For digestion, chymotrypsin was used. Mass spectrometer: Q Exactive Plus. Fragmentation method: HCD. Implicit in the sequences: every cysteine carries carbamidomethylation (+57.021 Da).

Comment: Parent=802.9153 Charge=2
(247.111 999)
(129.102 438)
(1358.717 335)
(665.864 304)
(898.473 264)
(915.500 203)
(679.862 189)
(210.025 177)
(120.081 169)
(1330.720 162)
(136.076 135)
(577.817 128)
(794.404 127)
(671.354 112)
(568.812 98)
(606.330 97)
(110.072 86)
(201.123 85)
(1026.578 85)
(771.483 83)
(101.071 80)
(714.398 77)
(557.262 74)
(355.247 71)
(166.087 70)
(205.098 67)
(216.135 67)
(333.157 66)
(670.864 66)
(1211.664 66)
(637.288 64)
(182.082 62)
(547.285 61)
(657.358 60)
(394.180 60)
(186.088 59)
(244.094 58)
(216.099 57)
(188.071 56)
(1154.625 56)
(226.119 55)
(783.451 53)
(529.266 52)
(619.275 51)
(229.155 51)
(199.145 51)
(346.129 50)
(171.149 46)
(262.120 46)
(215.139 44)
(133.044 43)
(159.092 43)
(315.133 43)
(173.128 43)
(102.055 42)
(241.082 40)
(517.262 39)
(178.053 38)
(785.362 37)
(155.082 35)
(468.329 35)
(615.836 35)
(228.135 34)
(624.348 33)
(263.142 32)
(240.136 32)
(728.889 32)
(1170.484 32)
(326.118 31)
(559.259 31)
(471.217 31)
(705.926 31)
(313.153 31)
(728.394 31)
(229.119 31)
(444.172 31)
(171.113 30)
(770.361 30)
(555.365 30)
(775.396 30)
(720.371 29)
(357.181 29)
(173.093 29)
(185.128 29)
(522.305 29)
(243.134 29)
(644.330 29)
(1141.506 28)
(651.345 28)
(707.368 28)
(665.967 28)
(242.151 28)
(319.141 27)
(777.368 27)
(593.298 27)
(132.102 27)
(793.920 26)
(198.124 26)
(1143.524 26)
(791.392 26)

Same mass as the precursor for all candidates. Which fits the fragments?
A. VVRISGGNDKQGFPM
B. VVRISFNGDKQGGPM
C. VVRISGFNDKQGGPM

Answer: A (VVRISGGNDKQGFPM).

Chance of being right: 99%
Fragment annotation: y2 (247.111), y3 (394.180), y6 (707.368), b2 (199.145), b3 (355.247), b4 (468.329), b5 (555.365), b8 (783.451), b9 (898.473), b10 (1026.578), b11 (1154.625), b11(2+) (577.817), b12 (1211.664), b12(2+) (606.330), b13 (1358.717), b13(2+) (679.862), b14(2+) (728.394), b11-H2O(2+) (568.812), b13-H2O(2+) (670.864), b13-NH3(2+) (671.354), a2 (171.149), a13 (1330.720), p-H2O(2+) (793.920), p-NH3(2+) (794.404), int(IS-CO) (173.128), int(QG) (186.088), int(IS) (201.123), int(GF) (205.098), int(QGF) (333.157), Q immonium (101.071), F immonium (120.081), b14(2+) isotope (728.889)